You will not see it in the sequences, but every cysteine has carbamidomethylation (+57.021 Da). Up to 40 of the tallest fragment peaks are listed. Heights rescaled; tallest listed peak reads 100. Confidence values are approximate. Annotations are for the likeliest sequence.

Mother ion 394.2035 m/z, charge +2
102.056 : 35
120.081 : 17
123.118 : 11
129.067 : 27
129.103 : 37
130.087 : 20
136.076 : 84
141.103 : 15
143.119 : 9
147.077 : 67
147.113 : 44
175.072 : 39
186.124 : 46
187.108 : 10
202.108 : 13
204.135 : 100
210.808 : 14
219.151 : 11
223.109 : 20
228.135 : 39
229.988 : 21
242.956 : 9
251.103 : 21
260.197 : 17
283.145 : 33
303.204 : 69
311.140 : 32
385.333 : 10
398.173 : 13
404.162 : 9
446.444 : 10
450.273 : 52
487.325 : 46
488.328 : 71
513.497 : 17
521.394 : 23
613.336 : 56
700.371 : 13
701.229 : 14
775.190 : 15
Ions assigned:
147.113: y1 +K
204.135: y2 +G
303.204: y3 +V
450.273: y4 +F
613.336: y5 +Y
700.371: y6 +S
175.072: b2 +SS
129.103: y1-H2O
130.087: y1-NH3
186.124: y2-H2O
187.108: y2-NH3
147.077: a2
223.109: int SY-CO
251.103: int SY
283.145: int YF-CO
311.140: int YF
398.173: int SYF
120.081: immonium F
136.076: immonium Y
Ranking:
* SSYFVGK (99%)
Mods: none; Calculated mass: 786.3912 Da; Cleavages seen: 6 of 6; Observed mass: 786.392 Da; Cleavage: one end was not made by the enzyme

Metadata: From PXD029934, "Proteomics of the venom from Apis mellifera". Sample origin: Apis mellifera. Recorded for this sample: material: crude venom. Digestion of the proteins employed trypsin. The peptides were measured on Q Exactive HF-X.